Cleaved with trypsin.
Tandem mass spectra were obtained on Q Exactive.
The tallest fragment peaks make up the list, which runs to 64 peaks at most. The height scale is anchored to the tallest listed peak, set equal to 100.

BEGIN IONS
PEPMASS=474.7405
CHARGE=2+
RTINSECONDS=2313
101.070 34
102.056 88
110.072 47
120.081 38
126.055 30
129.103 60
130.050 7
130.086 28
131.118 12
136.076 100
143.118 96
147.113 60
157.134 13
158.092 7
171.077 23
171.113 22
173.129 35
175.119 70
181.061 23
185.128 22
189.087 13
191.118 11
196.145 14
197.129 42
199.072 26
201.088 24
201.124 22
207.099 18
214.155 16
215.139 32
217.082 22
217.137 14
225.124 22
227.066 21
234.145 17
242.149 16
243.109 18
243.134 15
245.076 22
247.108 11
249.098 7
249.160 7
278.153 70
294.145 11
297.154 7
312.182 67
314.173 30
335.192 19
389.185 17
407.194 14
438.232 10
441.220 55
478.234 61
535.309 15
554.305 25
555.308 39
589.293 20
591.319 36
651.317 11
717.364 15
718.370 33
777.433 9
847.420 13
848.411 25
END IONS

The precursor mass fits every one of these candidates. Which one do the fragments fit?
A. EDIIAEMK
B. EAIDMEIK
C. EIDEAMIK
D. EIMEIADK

EDIIAEMK, listed as A.

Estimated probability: 99%
Interpreted peaks: y1+ = 147.113, y2+ = 278.153, y3+ = 407.194, y4+ = 478.234, y5+ = 591.319, b2+ = 245.076, y1-H2O+ = 129.103, y1-NH3+ = 130.086, y3-H2O+ = 389.185, b2-H2O+ = 227.066, a1+ = 102.056, a2+ = 217.082, int IAE = 314.173